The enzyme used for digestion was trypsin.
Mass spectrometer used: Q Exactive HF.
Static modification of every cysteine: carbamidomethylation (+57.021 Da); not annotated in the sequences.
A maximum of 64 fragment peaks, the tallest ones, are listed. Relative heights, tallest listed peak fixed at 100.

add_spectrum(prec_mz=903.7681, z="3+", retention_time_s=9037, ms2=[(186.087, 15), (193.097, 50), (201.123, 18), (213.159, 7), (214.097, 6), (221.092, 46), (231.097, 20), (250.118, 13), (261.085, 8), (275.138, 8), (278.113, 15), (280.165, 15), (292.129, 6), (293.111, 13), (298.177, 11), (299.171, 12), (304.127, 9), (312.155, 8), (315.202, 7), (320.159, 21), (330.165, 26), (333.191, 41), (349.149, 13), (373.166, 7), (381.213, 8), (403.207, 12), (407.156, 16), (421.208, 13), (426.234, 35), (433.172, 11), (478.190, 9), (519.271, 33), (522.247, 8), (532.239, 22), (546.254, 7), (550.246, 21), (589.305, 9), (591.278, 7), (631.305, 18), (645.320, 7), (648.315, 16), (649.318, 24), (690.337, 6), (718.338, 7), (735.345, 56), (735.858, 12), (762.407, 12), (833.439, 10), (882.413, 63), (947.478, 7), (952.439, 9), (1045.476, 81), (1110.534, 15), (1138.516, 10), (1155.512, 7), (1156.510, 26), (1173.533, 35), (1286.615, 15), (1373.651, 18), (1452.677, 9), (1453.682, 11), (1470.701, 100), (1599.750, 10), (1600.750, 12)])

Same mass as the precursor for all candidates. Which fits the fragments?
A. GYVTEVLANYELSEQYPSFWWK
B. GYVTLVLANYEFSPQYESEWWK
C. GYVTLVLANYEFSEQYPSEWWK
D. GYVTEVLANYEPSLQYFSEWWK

Answer: D
Matched b and y ions per candidate: 14 for A, 8 for B, 7 for C and 21 for D.

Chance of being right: 99%
Ion assignments: 333.191 y2 +WK, 519.271 y3 +W, 648.315 y4 +E, 735.345 y5 +S, 882.413 y6 +F, 1045.476 y7 +Y, 1173.533 y8 +Q, 1286.615 y9 +L, 1373.651 y10 +S, 1470.701 y11 +P, 735.858 y11(2+), 1599.750 y12 +E, 221.092 b2 +GY, 320.159 b3 +V, 421.208 b4 +T, 550.246 b5 +E, 649.318 b6 +V, 762.407 b7 +L, 833.439 b8 +A, 947.478 b9 +N, 1110.534 b10 +Y, 1156.510 y8-17, 1453.682 y11-17, 532.239 b5-18, 631.305 b6-18, 193.097 a2, 186.087 AN internal, 201.123 VT internal, 213.159 VL internal, 231.097 TE internal, 250.118 NY-28 internal, 278.113 NY internal, 280.165 PSL-18 internal, 292.129 QY internal, 293.111 YE internal, 298.177 PSL internal, 299.171 LAN internal, 312.155 VTE-18 internal, 330.165 VTE internal, 349.149 ANY internal, 373.166 WW internal, 407.156 NYE internal, 426.234 PSLQ internal, 478.190 ANYE internal, 1600.750 y12 13C